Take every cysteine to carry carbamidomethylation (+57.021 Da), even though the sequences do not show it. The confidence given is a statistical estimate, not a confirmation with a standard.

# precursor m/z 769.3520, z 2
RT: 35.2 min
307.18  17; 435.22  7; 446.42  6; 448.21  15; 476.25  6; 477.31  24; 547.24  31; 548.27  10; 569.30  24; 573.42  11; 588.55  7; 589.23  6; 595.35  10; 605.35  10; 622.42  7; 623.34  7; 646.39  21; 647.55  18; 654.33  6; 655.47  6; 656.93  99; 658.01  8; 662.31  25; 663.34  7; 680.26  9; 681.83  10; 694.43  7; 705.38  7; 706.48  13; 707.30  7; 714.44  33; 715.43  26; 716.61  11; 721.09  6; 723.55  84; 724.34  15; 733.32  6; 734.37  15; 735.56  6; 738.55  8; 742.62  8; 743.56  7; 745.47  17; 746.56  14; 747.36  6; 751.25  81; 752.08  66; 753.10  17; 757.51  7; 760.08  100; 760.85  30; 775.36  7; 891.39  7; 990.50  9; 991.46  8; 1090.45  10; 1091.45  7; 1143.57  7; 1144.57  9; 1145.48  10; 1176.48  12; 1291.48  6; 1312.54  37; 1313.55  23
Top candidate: SSSSDN[+0.9840]DVVVTSSPR
P(correct): 60%
Precursor neutral mass: 1536.689 Da
Marked peaks: {"547.24": "y5", "548.27": "y5 iso1", "595.35": "y11^2+", "646.39": "y6", "694.43": "b7", "745.47": "y7", "760.08": "parent-18^2+", "775.36": "b8-18"}

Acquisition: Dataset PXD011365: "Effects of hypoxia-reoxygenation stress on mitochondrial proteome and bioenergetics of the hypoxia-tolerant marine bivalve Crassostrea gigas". Sample species: Magallana gigas. The peptides result from digestion with trypsin. Spectra were acquired by CID fragmentation. Expect fragment mass errors of up to 0.5 m/z.